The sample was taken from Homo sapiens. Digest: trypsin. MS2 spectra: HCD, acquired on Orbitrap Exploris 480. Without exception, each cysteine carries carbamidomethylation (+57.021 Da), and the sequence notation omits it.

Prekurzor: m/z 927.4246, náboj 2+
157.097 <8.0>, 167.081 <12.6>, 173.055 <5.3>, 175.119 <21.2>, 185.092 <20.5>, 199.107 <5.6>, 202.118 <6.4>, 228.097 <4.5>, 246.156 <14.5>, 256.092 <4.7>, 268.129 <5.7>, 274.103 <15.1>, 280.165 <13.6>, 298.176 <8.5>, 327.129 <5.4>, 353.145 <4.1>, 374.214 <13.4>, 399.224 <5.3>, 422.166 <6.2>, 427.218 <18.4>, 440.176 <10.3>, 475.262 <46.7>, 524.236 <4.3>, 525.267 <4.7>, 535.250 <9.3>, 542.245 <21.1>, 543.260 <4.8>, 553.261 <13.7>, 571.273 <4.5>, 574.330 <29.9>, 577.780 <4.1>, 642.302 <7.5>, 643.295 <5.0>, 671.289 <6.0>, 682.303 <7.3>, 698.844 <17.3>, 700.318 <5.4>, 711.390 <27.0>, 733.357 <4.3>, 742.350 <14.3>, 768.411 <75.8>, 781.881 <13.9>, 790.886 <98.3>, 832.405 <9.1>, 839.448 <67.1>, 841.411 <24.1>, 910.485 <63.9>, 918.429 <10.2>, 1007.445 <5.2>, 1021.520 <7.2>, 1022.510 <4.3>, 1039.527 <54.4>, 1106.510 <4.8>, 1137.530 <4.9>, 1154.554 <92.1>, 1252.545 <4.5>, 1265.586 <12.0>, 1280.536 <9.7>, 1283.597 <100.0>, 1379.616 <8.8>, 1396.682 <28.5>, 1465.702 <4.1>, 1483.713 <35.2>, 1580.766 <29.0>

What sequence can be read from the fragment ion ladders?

The precursor appears at m/z 927.4246 with charge 2+; its neutral mass is 1852.835 Da.

Here is the y series, read from the C-terminus and starting from water plus a proton (19.018):
y1 175.119: +156.101 = R
y2 246.156: +71.037 = A
y3 374.214: +128.058 = Q
y4 475.262: +101.048 = T
y5 574.330: +99.068 = V
y6 711.390: +137.060 = H
y7 768.411: +57.021 = G
y8 839.448: +71.037 = A
y9 910.485: +71.037 = A
y10 1039.527: +129.042 = E
y11 1154.554: +115.027 = D
y12 1283.597: +129.043 = E
y13 1396.682: +113.085 = L/I
y14 1483.713: +87.031 = S
y15 1580.766: +97.053 = P
How far from the last y ion to MH+? 273.08 = an open gap

In the b series, reading runs from the N-terminus and begins at a proton (1.007):
b2 173.055: +172.048 = a gap that may be D + G (this step gives no order)
b3 274.103: +101.048 = T
b(n) 571.273: +297.170 = an open gap
b(n) 700.318: +129.045 = E
b(n) 1280.536: +580.218 = an open gap
b(n) 1379.616: +99.080 = V

Combined: [172.048 Da]TPSLEDEAAGHVTQAR. These steps give only the mass of each gap. I and L are not distinguished.

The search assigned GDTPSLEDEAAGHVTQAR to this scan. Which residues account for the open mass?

GD weighs 172.048, for the gap of 172.048.
Calculated mass 1852.855 Da; observed 1852.835 Da.

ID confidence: 90%
Assignments:
| m/z | ion |
|---|---|
| 157.097 | internal-PS-CO |
| 167.081 | internal-PS-H2O |
| 173.055 | b2 |
| 175.119 | y1 |
| 185.092 | internal-PS |
| 199.107 | internal-TP |
| 246.156 | y2 |
| 256.092 | b3-H2O |
| 274.103 | b3 |
| 280.165 | internal-PSL-H2O |
| 298.176 | internal-PSL |
| 353.145 | b4-H2O |
| 374.214 | y3 |
| 399.224 | internal-TPSL |
| 427.218 | internal-PSLE |
| 440.176 | b5-H2O |
| 475.262 | y4 |
| 542.245 | internal-PSLED |
| 553.261 | b6-H2O |
| 571.273 | b6 |
| 574.330 | y5 |
| 577.780 | y11 2+ |
| 642.302 | y12 2+ |
| 671.289 | internal-PSLEDE |
| 682.303 | b7-H2O |
| 698.844 | y13 2+ |
| 700.318 | b7 |
| 711.390 | y6 |
| 733.357 | y14-H2O 2+ |
| 768.411 | y7 |
| 781.881 | y15-H2O 2+ |
| 790.886 | y15 2+ |
| 832.405 | y16-H2O 2+ |
| 839.448 | y8 |
| 841.411 | y16 2+ |
| 910.485 | y9 |
| 918.429 | precursor-H2O 2+ |
| 1021.520 | y10-H2O |
| 1022.510 | y10-NH3 |
| 1039.527 | y10 |
| 1137.530 | y11-NH3 |
| 1154.554 | y11 |
| 1252.545 | a13 |
| 1265.586 | y12-H2O |
| 1280.536 | b13 |
| 1283.597 | y12 |
| 1379.616 | b14 |
| 1396.682 | y13 |
| 1465.702 | y14-H2O |
| 1483.713 | y14 |
| 1580.766 | y15 |